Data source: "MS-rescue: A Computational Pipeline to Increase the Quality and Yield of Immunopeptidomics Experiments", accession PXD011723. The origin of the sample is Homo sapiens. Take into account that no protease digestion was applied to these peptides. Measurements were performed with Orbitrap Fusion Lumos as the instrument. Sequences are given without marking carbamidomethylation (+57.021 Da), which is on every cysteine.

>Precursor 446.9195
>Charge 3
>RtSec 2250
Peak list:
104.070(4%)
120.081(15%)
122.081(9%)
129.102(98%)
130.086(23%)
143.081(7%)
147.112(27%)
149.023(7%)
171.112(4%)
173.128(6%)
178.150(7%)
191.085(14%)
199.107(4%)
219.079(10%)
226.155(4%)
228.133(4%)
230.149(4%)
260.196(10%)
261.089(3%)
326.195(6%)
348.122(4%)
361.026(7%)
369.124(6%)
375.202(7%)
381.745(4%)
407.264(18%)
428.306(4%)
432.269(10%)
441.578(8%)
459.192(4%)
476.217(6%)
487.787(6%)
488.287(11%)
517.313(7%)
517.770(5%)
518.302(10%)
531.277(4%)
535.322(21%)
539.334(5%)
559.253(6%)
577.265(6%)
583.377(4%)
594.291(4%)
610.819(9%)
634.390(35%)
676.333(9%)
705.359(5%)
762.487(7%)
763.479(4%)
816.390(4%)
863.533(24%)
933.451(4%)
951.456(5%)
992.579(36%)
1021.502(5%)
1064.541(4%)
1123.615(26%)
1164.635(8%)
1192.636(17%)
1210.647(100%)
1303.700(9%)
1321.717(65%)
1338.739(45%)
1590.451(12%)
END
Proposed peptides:
#1 KSMETKVQFLK 0.99
Modified residues: none | Monoisotopic mass: 1337.7377 Da | Explained intensity: 73% | Bonds covered: 10 of 10 | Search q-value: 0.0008 | Taxon: Homo sapiens | Neutral mass: 1337.737 Da | Residues the ladder does not order: none
Peak labels: 147.112 [y1], 260.196 [y2], 407.264 [y3], 535.322 [y4], 634.390 [y5], 762.487 [y6], 381.745 [y6^2], 863.533 [y7], 432.269 [y7^2], 992.579 [y8], 1123.615 [y9], 1210.647 [y10], 476.217 [b4], 577.265 [b5], 705.359 [b6], 1192.636 [b10], 129.102 [y1-18], 130.086 [y1-17], 517.313 [y4-18], 487.787 [y8-18^2], 199.107 [b2-17], 459.192 [b4-17], 559.253 [b5-18], 531.277 [b9-18^2], 1164.635 [a10], 1338.739 [precursor], 191.085 [int SM-28], 219.079 [int SM], 228.133 [int VQ], 230.149 [int TK], 261.089 [int ME], 348.122 [int SME], 375.202 [int VQF], 488.287 [int VQFL], 120.081 [imm F]